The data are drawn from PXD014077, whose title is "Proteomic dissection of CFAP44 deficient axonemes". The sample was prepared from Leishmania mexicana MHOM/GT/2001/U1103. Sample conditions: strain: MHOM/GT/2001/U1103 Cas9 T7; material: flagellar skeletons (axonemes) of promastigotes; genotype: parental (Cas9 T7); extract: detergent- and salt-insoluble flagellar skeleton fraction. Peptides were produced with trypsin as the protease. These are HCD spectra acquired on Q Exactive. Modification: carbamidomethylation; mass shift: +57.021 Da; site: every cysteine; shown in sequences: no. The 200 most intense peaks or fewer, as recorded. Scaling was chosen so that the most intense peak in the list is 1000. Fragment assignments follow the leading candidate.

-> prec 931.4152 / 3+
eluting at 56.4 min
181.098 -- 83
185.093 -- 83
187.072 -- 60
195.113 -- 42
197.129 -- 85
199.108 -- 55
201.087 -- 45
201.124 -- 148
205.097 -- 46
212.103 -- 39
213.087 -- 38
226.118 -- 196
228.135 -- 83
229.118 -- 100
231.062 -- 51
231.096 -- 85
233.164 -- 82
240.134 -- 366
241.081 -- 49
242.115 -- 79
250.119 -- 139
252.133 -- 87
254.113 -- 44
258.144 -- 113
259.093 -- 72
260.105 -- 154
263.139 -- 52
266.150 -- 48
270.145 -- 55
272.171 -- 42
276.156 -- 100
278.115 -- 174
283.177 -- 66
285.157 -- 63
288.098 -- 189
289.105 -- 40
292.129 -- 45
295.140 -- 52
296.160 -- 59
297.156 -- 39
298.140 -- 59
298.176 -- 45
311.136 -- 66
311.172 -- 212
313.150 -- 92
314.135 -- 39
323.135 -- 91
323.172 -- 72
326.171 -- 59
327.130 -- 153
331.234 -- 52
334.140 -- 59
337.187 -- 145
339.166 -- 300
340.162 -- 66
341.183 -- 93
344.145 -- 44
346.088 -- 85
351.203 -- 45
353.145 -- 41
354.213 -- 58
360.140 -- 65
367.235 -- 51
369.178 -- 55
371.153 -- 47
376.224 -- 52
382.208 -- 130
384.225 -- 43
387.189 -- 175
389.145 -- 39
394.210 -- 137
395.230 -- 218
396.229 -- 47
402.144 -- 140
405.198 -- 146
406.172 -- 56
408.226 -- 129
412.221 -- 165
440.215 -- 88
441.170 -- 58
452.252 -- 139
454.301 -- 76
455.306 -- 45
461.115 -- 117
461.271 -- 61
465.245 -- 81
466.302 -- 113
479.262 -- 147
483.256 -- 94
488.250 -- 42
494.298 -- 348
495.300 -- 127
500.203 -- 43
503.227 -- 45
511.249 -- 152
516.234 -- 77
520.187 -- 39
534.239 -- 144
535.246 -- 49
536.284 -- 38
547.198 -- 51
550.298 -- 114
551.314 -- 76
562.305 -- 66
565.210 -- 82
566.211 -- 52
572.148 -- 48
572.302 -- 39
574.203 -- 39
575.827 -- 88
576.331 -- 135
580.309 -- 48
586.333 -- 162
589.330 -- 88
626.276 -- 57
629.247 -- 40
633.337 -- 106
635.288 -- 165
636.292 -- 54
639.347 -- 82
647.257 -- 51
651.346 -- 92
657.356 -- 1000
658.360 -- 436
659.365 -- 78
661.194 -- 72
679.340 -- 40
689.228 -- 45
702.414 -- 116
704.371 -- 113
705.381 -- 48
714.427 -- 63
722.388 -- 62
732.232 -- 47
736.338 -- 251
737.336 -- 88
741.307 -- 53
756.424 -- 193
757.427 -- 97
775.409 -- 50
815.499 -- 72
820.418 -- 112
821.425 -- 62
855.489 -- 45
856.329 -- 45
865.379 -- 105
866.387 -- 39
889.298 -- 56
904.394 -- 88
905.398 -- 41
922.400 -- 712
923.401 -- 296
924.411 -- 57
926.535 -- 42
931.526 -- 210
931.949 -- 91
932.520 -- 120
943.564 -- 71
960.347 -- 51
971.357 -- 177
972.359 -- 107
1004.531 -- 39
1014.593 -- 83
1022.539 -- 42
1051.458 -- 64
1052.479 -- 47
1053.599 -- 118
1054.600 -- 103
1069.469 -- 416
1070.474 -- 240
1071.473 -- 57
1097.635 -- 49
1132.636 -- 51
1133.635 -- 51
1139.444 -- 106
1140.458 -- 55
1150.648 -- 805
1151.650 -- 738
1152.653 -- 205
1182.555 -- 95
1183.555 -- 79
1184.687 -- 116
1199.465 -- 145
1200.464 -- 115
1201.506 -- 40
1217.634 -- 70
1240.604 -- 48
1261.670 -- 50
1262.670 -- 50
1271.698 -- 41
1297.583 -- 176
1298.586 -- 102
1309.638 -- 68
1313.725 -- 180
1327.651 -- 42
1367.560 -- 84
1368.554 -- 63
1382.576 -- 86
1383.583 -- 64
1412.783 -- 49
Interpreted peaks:
276.156,y2 +EK
405.198,y3 +E
534.239,y4 +E
635.288,y5 +T
736.338,y6 +T
865.379,y7 +E
922.400,y8 +G
1069.469,y9 +F
1182.555,y10 +L
1297.583,y11 +D
341.183,b4
412.221,b5 +A
580.309,b7 +PA
651.346,b8 +A
722.388,b9 +A
1382.576,b15
258.144,y2-18
387.189,y3-18
516.234,y4-18
904.394,y8-18
1051.458,y9-18
226.118,b3-18
323.172,b4-18
394.210,b5-18
562.305,b7-18
633.337,b8-18
704.371,b9-18
775.409,b10-18
384.225,a5
240.134,internal APA
252.133,internal TAP-18
266.150,internal PAP
270.145,internal TAP
285.157,internal AAAA
311.172,internal APAA
334.140,internal FGE
337.187,internal APAP
344.145,internal DDI
346.088,internal DDD
360.140,internal TEE
382.208,internal PAAAA
408.226,internal PAPAA
461.115,internal DDDD
479.262,internal PAPAAA
511.249,internal PAAAAE
535.246,y4 iso1
636.292,y5 iso1
705.381,b9-18 iso1
737.336,y6 iso1
866.387,y7 iso1
905.398,y8-18 iso1
923.401,y8 iso1
924.411,y8 iso2
1070.474,y9 iso1
1071.473,y9 iso2
1183.555,y10 iso1
1298.586,y11 iso1
1383.583,b15 iso1
Proposed peptides:
#1 ATAPAPAAAAEDDDDIDLFGETTEEEK 0.99
Molecular formula: C117H178N28O51
Calculated monoisotopic mass: 2791.2196 Da
Mass error: +1.5 ppm
Matched intensity: 34%
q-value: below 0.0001
Protein match: Translation elongation factor 1-beta (LMXM_36_1430, E9ASR3)
Species: Leishmania mexicana
Precursor neutral mass: 2791.224 Da
Order not fixed by the main ion series: A1-P4, P6-A7, A10-D15, E26-K27